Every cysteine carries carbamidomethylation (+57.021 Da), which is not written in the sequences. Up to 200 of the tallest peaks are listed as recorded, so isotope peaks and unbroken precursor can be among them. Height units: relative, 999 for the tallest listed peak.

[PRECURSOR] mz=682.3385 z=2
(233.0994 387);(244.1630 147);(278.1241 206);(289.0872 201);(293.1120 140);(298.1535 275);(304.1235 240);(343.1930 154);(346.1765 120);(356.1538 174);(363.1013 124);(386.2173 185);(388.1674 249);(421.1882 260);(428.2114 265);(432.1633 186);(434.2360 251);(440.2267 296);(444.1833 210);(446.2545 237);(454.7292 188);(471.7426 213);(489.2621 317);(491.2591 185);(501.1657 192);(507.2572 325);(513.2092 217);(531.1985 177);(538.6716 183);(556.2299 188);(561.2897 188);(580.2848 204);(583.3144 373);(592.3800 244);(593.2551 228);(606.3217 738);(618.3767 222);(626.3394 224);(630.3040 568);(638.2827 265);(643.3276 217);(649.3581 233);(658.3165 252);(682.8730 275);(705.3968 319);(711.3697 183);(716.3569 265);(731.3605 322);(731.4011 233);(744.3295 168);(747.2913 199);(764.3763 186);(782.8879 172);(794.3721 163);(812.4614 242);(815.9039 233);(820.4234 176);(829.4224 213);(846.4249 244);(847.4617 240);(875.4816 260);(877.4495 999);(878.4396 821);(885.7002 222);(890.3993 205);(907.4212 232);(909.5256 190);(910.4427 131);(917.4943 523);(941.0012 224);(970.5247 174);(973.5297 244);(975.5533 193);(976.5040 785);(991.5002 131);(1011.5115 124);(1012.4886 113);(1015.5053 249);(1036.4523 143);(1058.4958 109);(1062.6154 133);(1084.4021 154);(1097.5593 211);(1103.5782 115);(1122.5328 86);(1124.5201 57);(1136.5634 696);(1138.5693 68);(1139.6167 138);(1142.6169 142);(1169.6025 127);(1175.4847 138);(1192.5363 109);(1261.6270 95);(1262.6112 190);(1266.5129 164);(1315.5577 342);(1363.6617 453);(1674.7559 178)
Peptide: NLCVGDVVCLSK - 0.99
Theoretical neutral mass: 1362.6636 Da; Error: -0.8 ppm; Cleavages seen: 7 of 11; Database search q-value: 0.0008; Taxon: Mus musculus; Observed mass: 1362.662 Da; Order not fixed by the main ion series: N1-L2, C9-K12
Matched peaks:
y8	877.4495
y9	976.5040
y5	606.3217
y10	1136.5634
y4	507.2572
y6	705.3968
b3	388.1674
y7	820.4234

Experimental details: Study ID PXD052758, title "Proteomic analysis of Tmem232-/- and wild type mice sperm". Organism(s): Mus musculus. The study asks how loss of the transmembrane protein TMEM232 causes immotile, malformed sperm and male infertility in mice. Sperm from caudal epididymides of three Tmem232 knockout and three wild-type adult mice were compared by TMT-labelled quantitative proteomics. Sample conditions: material: sperm from caudal epididymis; time: 8 weeks old; multiplexed genotypes: Tmem232 knockout and wild type. Proteins were cut into peptides with trypsin. Acquisition instrument: timsTOF Pro. Fragments with a clear isotope pattern were recalculated as singly charged ions.